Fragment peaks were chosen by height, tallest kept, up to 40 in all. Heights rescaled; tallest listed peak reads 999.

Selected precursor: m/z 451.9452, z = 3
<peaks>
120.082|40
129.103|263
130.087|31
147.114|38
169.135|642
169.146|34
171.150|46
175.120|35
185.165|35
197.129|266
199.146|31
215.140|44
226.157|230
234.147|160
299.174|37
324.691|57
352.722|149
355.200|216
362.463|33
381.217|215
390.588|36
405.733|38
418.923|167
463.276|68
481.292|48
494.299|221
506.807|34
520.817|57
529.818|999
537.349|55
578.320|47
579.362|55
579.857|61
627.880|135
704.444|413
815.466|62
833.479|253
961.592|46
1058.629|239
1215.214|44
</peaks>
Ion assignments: {"147.114": "y1", "234.147": "y2", "381.217": "y3", "494.299": "y4", "704.444": "y6", "352.722": "y6^2+", "833.479": "y7", "481.292": "y8^2+", "1058.629": "y9", "529.818": "y9^2+", "627.880": "y11^2+", "418.923": "y11^3+", "197.129": "b2", "129.103": "y1-18", "130.087": "y1-17", "815.466": "y7-18", "520.817": "y9-18^2+", "169.135": "a2", "226.157": "int PK", "355.200": "int PKE", "120.082": "F immonium"}
Best candidate: VPVPKEPIIFSK (99%)
Molecular formula: C66H108N14O16
Theoretical neutral mass: 1352.8068 Da
Cleavages seen: 10 of 11
Precursor neutral mass: 1352.814 Da
Order not fixed by the main ion series: P7-I8

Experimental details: The specimen is from Homo sapiens. Method used for fragmentation: HCD.